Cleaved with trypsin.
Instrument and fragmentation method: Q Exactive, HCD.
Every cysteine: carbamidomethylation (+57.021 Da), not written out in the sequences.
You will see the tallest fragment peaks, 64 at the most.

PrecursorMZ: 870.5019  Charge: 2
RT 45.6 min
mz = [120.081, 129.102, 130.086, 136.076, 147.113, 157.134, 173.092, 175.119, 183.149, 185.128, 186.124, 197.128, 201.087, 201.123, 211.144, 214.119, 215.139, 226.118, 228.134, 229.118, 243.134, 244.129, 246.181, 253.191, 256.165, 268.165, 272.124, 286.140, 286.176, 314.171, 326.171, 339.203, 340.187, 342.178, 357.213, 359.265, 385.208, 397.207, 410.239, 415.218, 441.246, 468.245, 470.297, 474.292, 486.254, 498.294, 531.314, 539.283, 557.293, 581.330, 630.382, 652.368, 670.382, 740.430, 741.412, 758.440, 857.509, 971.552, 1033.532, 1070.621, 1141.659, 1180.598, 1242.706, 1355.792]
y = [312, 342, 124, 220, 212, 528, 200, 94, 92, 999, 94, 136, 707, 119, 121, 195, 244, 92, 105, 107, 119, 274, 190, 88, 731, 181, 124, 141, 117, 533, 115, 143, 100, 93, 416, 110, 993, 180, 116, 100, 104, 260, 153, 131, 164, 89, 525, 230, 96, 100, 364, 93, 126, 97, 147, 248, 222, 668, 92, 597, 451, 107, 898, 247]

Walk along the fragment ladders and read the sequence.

Precursor (2+) at m/z 870.5019: neutral mass 1738.989 Da.

The y series goes from the C-terminus, and its starting value is water plus a proton (19.018):
y1 147.113: +128.095 = K
y2 246.181: +99.068 = V
y3 359.265: +113.084 = L/I
y4 474.292: +115.027 = D
y5 531.314: +57.022 = G
y6 630.382: +99.068 = V
y7 758.440: +128.058 = Q
y8 857.509: +99.069 = V
y9 971.552: +114.043 = N
y10 1070.621: +99.069 = V
y11 1141.659: +71.038 = A
y12 1242.706: +101.047 = T
y13 1355.792: +113.086 = L/I
Whole peptide (MH+) minus the last y ion: 384.20 = an unassigned stretch

b series | from N-terminus | start H+ (1.007):
b2 185.128: +184.121 = perhaps A + L/I (order unknown)
b3 256.165: +71.037 = A
b4 385.208: +129.043 = E
b5 498.294: +113.086 = L/I
b7 670.382: +172.088 = perhaps A + T (order unknown)

That gives [gap 184.121]AELTAVNVQVGDLVK; these steps do not settle the rest. Any L could be I.

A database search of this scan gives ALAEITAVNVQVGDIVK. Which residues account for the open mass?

184.121 = AL (calculated 184.121)
The whole peptide comes to 1738.983 Da, against 1738.989 measured.

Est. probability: 0.99
Ions assigned: y1-H2O (129.102), y1-NH3 (130.086), y1 (147.113), a2 (157.134), int. TA (173.092), b2 (185.128), int. VN-CO (186.124), int. IT-H2O (197.128), int. AE (201.087), int. DI-CO (201.123), int. VN (214.119), int. IT (215.139), int. VQ (228.134), int. DI (229.118), int. EI (243.134), y2 (246.181), b3 (256.165), int. ITA-H2O (268.165), int. VGD (272.124), int. GDI (286.140), int. ITA (286.176), int. LAE (314.171), int. NVQ (342.178), a4 (357.213), y3 (359.265), b4 (385.208), int. AEIT (415.218), int. VNVQ (441.246), a5 (470.297), y4 (474.292), b5 (498.294), y5 (531.314), b6-H2O (581.330), y6 (630.382), b7-H2O (652.368), b7 (670.382), y7-H2O (740.430), y7-NH3 (741.412), y7 (758.440), y8 (857.509), y9 (971.552), y10 (1070.621), y11 (1141.659), y12 (1242.706), y13 (1355.792)